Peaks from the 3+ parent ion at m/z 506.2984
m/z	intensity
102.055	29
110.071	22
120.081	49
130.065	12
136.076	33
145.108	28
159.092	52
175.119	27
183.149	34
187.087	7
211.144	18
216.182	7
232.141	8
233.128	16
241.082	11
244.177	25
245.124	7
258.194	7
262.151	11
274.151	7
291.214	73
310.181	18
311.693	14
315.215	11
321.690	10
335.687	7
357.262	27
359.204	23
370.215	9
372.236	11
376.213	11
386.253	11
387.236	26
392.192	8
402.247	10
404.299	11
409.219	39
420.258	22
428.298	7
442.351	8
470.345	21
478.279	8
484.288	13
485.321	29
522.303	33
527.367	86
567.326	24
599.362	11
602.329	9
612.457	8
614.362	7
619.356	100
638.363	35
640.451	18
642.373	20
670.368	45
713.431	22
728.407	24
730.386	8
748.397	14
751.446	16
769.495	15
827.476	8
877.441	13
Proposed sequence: (itraq4)-VLLGIEEPLFSR
Conf.: very high, 99%
PTMs: an iTRAQ 4-plex tag on the N-terminus
Molecular formula: C68[13C]3H117N16[15N]O19
Precursor error: -3.2 ppm
Backbone bonds with an ion: 11 of 11
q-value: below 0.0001
Neutral mass: 1515.873 Da
Residues the ladder does not order: none
Peak assignments:
102.055	29	immonium E
110.071	22	?
120.081	49	immonium F
130.065	12	?
136.076	33	?
145.108	28	whole tag
159.092	52	?
175.119	27	y1
183.149	34	internal-PL-CO
187.087	7	?
211.144	18	internal-PL
216.182	7	a1
232.141	8	?
233.128	16	?
241.082	11	?
244.177	25	b1
245.124	7	y2-NH3
258.194	7	?
262.151	11	y2
274.151	7	?
291.214	73	?
310.181	18	y5^2
311.693	14	?
315.215	11	?
321.690	10	?
335.687	7	?
357.262	27	b2
359.204	23	?
370.215	9	?
372.236	11	?
376.213	11	?
386.253	11	?
387.236	26	?
392.192	8	y3-NH3
402.247	10	?
404.299	11	?
409.219	39	y3
420.258	22	?
428.298	7	?
442.351	8	a3
470.345	21	b3
478.279	8	?
484.288	13	?
485.321	29	?
522.303	33	y4
527.367	86	b4
567.326	24	?
599.362	11	?
602.329	9	y5-NH3
612.457	8	a5
614.362	7	?
619.356	100	y5
638.363	35	?
640.451	18	b5
642.373	20	?
670.368	45	?
713.431	22	?
728.407	24	?
730.386	8	y6-H2O
748.397	14	y6
751.446	16	?
769.495	15	b6
827.476	8	?
877.441	13	y7

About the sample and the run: Material from Mus musculus was analysed. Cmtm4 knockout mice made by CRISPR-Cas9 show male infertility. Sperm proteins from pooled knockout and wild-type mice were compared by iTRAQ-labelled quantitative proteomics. Sample details: material: sperm; itraq mix: Cmtm4 knockout and wild type. Enzyme used for proteolysis: trypsin. The spectra were recorded on Q Exactive.